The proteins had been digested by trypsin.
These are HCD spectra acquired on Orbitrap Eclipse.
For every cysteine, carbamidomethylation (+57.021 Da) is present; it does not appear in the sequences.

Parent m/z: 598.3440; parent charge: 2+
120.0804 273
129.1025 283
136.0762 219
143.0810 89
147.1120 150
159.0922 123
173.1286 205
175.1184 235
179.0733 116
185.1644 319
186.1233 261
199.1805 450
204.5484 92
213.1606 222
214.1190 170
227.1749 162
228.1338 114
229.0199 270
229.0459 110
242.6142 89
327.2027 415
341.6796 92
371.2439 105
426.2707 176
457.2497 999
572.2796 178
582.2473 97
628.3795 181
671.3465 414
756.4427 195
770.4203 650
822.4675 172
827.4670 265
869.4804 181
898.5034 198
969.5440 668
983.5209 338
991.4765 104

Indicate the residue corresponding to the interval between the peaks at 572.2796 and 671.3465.
The observed gap, 99.0669, agrees with the residue mass of valine (V), 99.0684.

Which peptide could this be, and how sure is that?
VLNVVVDPQGR (prob. 99%)

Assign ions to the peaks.
  175.1184 y1
  185.1644 a2
  186.1233 internal-NV-CO
  213.1606 b2
  214.1190 internal-NV
  228.1338 internal-LN
  327.2027 b3
  426.2707 b4
  457.2497 y4
  572.2796 y5
  671.3465 y6
  770.4203 y7
  869.4804 y8
  983.5209 y9

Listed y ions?
y1, y4, y5, y6, y7, y8 and y9.

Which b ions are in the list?
b2, b3 and b4.

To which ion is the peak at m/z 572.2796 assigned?
The ion y5 accounts for m/z 572.2796: the last 5 residues (DPQGR), charge 1+.

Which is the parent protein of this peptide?
Receptor-type tyrosine-protein phosphatase R (PTPRR, Q15256), residues 298 to 308.